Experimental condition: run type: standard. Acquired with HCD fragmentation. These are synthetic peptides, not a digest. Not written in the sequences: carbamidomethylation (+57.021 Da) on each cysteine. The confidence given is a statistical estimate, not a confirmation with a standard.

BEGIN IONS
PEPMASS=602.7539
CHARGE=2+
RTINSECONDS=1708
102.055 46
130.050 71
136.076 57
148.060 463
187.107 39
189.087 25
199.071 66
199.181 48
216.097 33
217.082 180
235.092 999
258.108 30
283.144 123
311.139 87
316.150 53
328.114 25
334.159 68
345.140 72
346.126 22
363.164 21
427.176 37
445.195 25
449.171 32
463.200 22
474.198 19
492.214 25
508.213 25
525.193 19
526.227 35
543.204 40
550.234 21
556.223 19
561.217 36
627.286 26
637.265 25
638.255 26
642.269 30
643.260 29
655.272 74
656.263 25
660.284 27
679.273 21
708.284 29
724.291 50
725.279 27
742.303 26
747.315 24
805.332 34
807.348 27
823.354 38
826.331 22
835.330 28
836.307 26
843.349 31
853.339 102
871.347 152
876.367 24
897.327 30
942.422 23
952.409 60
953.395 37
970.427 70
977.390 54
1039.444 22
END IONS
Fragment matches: E immonium = 102.055, y1-H2O = 130.050, Y immonium = 136.076, y1 = 148.060, internal VS = 187.107, internal SQ = 216.097, y2-H2O = 217.082, y2 = 235.092, internal QE = 258.108, a2 = 283.144, b2 = 311.139, y3-H2O = 316.150, internal ESE-H2O = 328.114, y3 = 334.159, internal SQE = 345.140, internal ESE = 346.126, internal FSQ = 363.164, y4-H2O = 445.195, y4 = 463.200, b4-H2O = 508.213, b4 = 526.227, y5 = 550.234, b5-H2O = 637.265, b5 = 655.272, y6 = 679.273, b6-H2O = 724.291, b6-NH3 = 725.279, b6 = 742.303, a7 = 843.349, b7-H2O = 853.339, b7 = 871.347, y8-H2O = 876.367, b8-H2O = 952.409, b8-NH3 = 953.395, b9-H2O = 1039.444
Potential peptides:
#1 YFSQESEVSE (99%)
Chemical formula: C52H73N11O22
Intensity explained: 77%
Cleavages seen: 7 of 9
Precursor neutral mass: 1203.493 Da
Stretches of unproven order: Y1-F2, S3-Q4